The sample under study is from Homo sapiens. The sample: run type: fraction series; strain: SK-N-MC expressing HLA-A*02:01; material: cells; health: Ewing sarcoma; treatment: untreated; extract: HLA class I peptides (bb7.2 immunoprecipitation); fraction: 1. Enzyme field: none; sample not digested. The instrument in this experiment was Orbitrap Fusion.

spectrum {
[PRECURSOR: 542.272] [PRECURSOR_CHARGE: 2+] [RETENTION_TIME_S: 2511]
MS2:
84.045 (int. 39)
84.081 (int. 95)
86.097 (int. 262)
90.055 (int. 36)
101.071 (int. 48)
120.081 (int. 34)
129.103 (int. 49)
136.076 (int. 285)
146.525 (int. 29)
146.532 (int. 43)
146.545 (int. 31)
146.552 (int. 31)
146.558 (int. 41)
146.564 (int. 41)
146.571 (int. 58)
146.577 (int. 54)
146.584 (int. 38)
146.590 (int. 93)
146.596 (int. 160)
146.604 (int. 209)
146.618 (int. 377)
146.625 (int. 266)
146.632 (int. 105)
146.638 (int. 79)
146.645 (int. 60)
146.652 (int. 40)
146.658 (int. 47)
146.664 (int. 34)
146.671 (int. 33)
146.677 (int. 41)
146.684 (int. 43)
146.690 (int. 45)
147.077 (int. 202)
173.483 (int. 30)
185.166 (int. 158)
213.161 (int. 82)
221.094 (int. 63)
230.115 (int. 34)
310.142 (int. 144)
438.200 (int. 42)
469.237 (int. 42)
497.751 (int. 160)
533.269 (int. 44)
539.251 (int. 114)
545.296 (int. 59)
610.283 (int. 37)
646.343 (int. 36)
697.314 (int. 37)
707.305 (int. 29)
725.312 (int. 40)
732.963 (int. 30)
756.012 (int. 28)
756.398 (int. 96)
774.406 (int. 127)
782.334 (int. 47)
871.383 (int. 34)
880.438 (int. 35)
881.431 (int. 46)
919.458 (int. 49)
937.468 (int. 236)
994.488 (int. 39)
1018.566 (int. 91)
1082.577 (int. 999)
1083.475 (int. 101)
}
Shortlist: {"LVSSSATQYGA": "near certain, 99%"}
Modifications: none | Molecular formula: C46H74N12O18 | Calculated mass: 1082.5244 Da | Explained intensity: 36% | Backbone bonds with an ion: 8 of 10 | Species: Homo sapiens
Marked peaks:
136.076: immonium Y
86.097: immonium L/I
937.468: b(9)
147.077: y(2)
185.166: a(2)
310.142: y(3)
774.406: b(8)
539.251: y(5)
756.398: b(8)-H2O
213.161: b(2)
545.296: b(6)
919.458: b(9)-H2O
101.071: immonium Q
533.269: p-H2O^2
438.200: y(4)
994.488: b(10)
84.045: immonium Q-NH3
610.283: y(6)
697.314: y(7)
90.055: y(1)
646.343: b(7)
871.383: y(9)